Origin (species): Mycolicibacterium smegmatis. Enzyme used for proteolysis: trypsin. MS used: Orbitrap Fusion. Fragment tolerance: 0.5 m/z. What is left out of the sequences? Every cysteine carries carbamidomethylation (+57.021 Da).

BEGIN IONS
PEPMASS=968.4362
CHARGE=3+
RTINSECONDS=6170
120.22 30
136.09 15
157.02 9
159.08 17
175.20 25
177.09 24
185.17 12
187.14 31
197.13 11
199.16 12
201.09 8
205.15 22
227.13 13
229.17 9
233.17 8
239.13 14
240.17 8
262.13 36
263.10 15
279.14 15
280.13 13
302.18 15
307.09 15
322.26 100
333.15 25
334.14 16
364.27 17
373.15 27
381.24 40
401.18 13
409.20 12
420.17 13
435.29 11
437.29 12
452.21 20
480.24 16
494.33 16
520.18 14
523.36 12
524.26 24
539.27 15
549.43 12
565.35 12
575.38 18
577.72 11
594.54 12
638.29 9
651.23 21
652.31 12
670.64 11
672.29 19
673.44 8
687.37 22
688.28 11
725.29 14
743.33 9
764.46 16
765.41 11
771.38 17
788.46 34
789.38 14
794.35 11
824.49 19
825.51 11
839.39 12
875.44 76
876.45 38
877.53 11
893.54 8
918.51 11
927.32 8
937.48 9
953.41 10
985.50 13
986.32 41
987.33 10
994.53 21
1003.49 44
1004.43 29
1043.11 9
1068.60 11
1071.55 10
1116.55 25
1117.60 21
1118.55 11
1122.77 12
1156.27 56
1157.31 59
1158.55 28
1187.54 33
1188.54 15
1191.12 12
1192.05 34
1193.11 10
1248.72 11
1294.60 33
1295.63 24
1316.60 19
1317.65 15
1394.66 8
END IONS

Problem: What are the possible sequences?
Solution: ADADFMIWTHADNVEALQSTYSDFR (almost certain)

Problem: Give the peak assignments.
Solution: y1 175.20; y2 322.26; y3 437.29; y4 524.26; y5 687.37; y6 788.46; y7 875.44; y8 1003.49; y9 1116.55; y10 1187.54; y11 1316.60; b2 187.14; b4 373.15; b5 520.18; b6 651.23; b7 764.46; b14++ 794.35; y6-NH3 771.38; y8-H2O 985.50; immonium F 120.22; immonium Y 136.09; y5 iso1 688.28; y6 iso1 789.38; y7 iso1 876.45; y8 iso1 1004.43; y9 iso1 1117.60; y11 iso1 1317.65